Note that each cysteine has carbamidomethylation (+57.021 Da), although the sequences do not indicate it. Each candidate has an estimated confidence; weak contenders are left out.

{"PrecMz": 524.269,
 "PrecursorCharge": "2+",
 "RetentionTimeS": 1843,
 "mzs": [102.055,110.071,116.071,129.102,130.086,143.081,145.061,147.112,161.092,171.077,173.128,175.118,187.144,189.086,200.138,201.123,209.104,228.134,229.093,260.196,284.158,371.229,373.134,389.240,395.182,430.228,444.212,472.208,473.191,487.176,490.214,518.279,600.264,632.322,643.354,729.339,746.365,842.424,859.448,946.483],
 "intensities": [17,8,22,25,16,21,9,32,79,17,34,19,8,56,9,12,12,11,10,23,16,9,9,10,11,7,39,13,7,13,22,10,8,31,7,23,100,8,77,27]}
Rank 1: TSLNNEELK
Assignment confidence: firm
Modified residues: none; Elemental formula: C43H74N12O18; Monoisotopic mass: 1046.5244 Da; Matched intensity: 77%; Bond coverage: 8 of 8
Annotation:
102.055 immonium E
129.102 y1-H2O
130.086 y1-NH3
147.112 y1
161.092 a2
171.077 b2-H2O
173.128 internal SL-CO
189.086 b2
200.138 internal LN-CO
201.123 internal SL
228.134 internal LN
229.093 internal NN
260.196 y2
284.158 b3-H2O
371.229 y3-H2O
373.134 internal NEE
389.240 y3
430.228 y7++
487.176 internal NNEE
518.279 y4
632.322 y5
729.339 y6-NH3
746.365 y6
842.424 y7-NH3
859.448 y7
946.483 y8

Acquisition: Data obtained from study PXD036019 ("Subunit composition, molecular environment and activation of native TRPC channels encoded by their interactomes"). The study covers Mus musculus and Rattus norvegicus. Sample conditions: material: brain plasma membrane-enriched fraction; genotype: TRPC1 knockout; treatment: affinity purification with anti-TRPC1 antibodies (1A+1B); extract: solubilised in ComplexioLyte CL-91. Proteolysis was carried out with trypsin.